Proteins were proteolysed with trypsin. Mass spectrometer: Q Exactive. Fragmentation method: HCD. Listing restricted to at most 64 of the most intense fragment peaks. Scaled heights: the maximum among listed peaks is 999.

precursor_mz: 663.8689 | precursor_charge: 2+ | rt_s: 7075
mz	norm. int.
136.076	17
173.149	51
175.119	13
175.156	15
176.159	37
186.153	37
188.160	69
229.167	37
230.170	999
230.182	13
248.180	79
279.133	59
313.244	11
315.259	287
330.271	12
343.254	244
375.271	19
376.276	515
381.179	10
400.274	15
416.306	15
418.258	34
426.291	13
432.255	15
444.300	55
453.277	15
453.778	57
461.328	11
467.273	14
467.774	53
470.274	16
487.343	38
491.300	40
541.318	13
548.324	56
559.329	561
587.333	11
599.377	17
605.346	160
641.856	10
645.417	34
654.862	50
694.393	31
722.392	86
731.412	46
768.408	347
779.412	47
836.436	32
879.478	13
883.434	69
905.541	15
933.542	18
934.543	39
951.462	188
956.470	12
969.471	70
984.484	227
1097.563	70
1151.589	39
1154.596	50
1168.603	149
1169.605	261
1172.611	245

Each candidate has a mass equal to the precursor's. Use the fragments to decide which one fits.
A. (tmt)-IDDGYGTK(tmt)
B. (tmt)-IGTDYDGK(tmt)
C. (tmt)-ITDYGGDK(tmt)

Choice C, (tmt)-ITDYGGDK(tmt). The number of matched b and y ions is 4 for A, 7 for B and 14 for C.

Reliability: 99%
Peak identities: 376.276 -> y1; 491.300 -> y2; 548.324 -> y3; 605.346 -> y4; 768.408 -> y5; 883.434 -> y6; 984.484 -> y7; 343.254 -> b1; 444.300 -> b2; 559.329 -> b3; 722.392 -> b4; 779.412 -> b5; 836.436 -> b6; 951.462 -> b7; 587.333 -> y4-H2O; 426.291 -> b2-H2O; 541.318 -> b3-H2O; 315.259 -> a1; 416.306 -> a2; 694.393 -> a4; 654.862 -> p-H2O++; 136.076 -> imm. Y; 230.170 -> tag ion